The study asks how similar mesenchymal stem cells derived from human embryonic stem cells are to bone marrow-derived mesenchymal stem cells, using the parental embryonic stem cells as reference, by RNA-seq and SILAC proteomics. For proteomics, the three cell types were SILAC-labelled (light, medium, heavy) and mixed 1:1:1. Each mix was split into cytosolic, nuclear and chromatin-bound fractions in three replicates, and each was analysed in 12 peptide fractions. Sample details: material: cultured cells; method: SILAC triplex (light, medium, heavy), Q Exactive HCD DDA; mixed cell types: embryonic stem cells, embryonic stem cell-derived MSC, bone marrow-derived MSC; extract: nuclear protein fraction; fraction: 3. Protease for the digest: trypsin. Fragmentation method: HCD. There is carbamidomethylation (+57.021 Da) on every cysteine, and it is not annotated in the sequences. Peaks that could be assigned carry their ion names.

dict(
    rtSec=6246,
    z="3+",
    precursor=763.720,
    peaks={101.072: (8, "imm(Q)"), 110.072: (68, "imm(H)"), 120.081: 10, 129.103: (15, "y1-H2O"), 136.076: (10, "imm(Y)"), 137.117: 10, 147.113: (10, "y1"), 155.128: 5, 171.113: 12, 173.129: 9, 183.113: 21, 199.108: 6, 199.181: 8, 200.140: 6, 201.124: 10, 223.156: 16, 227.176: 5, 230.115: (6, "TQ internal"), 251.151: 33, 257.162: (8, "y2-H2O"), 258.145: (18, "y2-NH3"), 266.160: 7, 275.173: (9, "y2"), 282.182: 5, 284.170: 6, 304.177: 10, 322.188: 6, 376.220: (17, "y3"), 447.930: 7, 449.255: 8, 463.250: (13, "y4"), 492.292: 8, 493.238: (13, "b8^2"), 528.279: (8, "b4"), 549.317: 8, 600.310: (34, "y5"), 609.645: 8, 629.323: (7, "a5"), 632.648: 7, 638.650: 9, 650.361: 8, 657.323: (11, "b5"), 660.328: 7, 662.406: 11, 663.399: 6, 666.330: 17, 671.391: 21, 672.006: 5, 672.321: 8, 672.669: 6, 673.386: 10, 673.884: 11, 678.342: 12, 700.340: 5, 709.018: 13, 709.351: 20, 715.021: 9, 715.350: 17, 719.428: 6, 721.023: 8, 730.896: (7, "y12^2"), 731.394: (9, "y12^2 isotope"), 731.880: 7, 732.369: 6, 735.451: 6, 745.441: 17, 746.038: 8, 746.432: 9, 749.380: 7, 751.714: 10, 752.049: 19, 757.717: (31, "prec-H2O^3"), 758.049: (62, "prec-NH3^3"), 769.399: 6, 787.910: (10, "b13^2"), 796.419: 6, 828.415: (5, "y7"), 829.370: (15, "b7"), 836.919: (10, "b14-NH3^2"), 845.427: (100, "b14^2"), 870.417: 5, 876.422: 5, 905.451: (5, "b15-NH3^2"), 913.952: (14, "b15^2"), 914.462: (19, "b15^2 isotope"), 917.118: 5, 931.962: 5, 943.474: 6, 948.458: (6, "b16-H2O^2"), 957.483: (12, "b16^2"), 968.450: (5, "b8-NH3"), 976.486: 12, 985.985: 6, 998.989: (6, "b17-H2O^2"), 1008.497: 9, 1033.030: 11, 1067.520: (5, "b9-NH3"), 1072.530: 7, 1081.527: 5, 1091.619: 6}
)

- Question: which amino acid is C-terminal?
  K, that is, lysine.

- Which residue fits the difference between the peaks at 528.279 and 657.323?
  Here the gap is 129.044, a match for glutamate (E) with its residue mass of 129.043.

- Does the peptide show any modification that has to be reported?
  No, none to report.

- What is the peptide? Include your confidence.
    RLEEEGDRVITYLDHSTQK - 99%

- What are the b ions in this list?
  b4, b5, b7, b8, b13, b14, b15 and b16.